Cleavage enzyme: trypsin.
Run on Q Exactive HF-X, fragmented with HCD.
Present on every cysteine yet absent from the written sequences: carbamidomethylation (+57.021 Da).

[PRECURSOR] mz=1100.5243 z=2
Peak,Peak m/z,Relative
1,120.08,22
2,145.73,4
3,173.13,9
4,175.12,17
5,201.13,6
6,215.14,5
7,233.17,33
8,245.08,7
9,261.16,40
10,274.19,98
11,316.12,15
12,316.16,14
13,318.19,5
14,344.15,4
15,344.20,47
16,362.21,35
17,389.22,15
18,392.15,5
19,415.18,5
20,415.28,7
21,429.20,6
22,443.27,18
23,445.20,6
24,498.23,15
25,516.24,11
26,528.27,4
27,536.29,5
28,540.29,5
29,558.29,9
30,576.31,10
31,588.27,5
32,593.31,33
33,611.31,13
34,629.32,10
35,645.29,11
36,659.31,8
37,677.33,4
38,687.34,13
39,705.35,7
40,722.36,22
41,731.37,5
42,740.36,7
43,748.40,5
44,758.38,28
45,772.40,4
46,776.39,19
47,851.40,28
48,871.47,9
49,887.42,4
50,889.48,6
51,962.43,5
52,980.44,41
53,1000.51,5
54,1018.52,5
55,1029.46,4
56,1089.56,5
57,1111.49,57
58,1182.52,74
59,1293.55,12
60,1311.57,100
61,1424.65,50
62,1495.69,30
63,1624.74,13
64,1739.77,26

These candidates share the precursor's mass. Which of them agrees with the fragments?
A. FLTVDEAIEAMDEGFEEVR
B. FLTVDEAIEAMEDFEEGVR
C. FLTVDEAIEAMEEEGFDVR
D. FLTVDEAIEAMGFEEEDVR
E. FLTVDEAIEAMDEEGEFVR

C, peptide FLTVDEAIEAMEEEGFDVR.

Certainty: 99%
Fragment assignments: {"imm(F)": 120.08, "int(TV-CO)": 173.13, "y1": 175.12, "int(TV)": 201.13, "int(LT)": 215.14, "a2": 233.17, "int(DE)": 245.08, "b2": 261.16, "y2": 274.19, "int(DEA)": 316.12, "int(TVD)": 316.16, "int(VDE)": 344.15, "b3-H2O": 344.20, "b3": 362.21, "y3": 389.22, "int(DEAI)": 429.20, "b4-H2O": 443.27, "int(TVDE)": 445.20, "y4": 536.29, "b5": 576.31, "y5": 593.31, "b6-H2O": 687.34, "b6": 705.35, "y6": 722.36, "a7": 748.40, "b7-H2O": 758.38, "b7": 776.39, "y7": 851.40, "b8-H2O": 871.47, "b8": 889.48, "y8-H2O": 962.43, "y8": 980.44, "b9-H2O": 1000.51, "b9": 1018.52, "b10": 1089.56, "y9": 1111.49, "y10": 1182.52, "y11-H2O": 1293.55, "y11": 1311.57, "y12": 1424.65, "y13": 1495.69, "y14": 1624.74, "y15": 1739.77}